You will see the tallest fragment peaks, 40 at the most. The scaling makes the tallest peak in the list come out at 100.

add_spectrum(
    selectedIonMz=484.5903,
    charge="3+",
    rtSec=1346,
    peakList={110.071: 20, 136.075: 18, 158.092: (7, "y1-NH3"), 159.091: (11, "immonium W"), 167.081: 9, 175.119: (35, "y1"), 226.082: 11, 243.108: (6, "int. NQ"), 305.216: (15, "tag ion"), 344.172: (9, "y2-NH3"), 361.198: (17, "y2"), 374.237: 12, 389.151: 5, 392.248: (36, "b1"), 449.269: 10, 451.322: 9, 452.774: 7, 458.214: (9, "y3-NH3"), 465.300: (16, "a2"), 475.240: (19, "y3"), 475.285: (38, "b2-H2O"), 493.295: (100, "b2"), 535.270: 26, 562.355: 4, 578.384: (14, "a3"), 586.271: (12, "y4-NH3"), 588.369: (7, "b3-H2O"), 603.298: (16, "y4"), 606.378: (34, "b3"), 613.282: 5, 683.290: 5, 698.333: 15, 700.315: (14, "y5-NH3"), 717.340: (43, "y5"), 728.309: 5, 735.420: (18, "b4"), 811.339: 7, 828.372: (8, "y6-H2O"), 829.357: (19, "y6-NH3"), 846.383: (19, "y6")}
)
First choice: (tmtpro)-STLENQNWR
How sure: 0.99
Mass error: +0.1 ppm
Bond coverage: 8 of 8
Taxon: Homo sapiens
Measured neutral mass: 1450.749 Da
Residues the ladder does not order: none

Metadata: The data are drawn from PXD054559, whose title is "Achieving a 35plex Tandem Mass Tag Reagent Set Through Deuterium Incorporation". Source organism: Homo sapiens. Sample details: material: cells. Proteins were proteolysed with trypsin. Ion dissociation was performed by HCD.